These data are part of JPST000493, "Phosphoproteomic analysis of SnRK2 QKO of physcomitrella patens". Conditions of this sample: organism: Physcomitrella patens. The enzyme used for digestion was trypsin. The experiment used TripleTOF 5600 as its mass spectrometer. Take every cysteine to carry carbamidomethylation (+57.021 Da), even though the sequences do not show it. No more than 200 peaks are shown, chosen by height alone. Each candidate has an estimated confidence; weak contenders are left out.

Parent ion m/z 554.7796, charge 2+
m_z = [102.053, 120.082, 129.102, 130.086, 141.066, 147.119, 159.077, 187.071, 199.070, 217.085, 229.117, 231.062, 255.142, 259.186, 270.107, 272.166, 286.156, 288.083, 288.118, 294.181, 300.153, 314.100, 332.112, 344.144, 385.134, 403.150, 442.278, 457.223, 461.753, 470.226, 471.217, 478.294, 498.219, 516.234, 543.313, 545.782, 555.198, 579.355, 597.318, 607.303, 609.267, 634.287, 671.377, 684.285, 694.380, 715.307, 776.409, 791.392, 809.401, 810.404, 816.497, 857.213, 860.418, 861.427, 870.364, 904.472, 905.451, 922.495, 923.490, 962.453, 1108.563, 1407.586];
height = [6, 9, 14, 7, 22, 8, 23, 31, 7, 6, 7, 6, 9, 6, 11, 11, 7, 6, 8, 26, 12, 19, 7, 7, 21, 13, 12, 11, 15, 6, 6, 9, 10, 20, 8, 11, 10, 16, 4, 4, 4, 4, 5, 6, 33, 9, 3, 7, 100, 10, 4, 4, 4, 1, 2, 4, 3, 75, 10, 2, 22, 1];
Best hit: GELDDTALFK, 0.99
Monoisotopic mass: 1107.5448 Da
Mass error: -0.1 ppm
Explained intensity: 69%
Backbone bonds with an ion: 7 of 9
Observed mass: 1107.545 Da
Interpreted peaks:
y7: 809.401
y8: 922.495
y6: 694.380
b2: 187.071
y2: 294.181
a2: 159.077
internal DDT-H2O: 314.100
y5: 579.355
y8++: 461.753
y1-H2O: 129.102
internal DDTA: 403.150
b3: 300.153
a3: 272.166
precursor-H2O++: 545.782
internal DTA-H2O: 270.107
y7 iso1: 810.404
y8 iso1: 923.490
y4: 478.294
immonium F: 120.082
internal DTA: 288.118
internal DT-H2O: 199.070
y1-NH3: 130.086
y7-H2O: 791.392
internal DDT: 332.112
internal LD: 229.117
internal LDD: 344.144
b7-H2O: 684.285
internal DT: 217.085
internal DD: 231.062
y8-H2O: 904.472
y8-NH3: 905.451
b9: 962.453